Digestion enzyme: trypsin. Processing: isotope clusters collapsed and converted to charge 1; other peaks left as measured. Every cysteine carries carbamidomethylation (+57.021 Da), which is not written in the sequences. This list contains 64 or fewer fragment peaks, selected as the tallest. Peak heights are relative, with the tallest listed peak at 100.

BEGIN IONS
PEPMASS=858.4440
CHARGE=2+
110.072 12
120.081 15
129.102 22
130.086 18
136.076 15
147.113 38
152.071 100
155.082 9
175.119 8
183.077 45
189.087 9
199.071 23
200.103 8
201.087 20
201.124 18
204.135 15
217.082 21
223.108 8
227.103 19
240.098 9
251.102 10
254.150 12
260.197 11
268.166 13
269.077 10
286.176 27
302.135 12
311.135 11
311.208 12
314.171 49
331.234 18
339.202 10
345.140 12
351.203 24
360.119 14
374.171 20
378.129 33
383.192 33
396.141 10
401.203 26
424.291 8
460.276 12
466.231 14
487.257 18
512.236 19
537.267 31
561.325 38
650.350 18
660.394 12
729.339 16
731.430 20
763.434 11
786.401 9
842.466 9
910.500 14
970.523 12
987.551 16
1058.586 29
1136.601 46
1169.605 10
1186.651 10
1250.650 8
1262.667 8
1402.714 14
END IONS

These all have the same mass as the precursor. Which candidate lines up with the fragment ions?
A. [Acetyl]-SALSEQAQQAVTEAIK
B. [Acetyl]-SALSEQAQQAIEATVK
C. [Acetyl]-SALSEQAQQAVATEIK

A fits best.

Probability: 99%
Annotation: 147.113 is y1 +K, 260.197 is y2 +I, 331.234 is y3 +A, 460.276 is y4 +E, 561.325 is y5 +T, 660.394 is y6 +V, 731.430 is y7 +A, 987.551 is y9 +QQ, 1058.586 is y10 +A, 1186.651 is y11 +Q, 1402.714 is y13 +SE, 201.087 is b2 +[Acetyl]-SA, 314.171 is b3 +L, 401.203 is b4 +S, 729.339 is b7 +EQA, 129.102 is y1-H2O, 130.086 is y1-NH3, 842.466 is y8-NH3, 970.523 is y9-NH3, 183.077 is b2-H2O, 383.192 is b4-H2O, 512.236 is b5-H2O, 286.176 is a3, 189.087 is int(SE-CO), 199.071 is int(SE-H2O), 200.103 is int(QA), 201.124 is int(LS), 217.082 is int(SE), 302.135 is int(TEA), 345.140 is int(SEQ)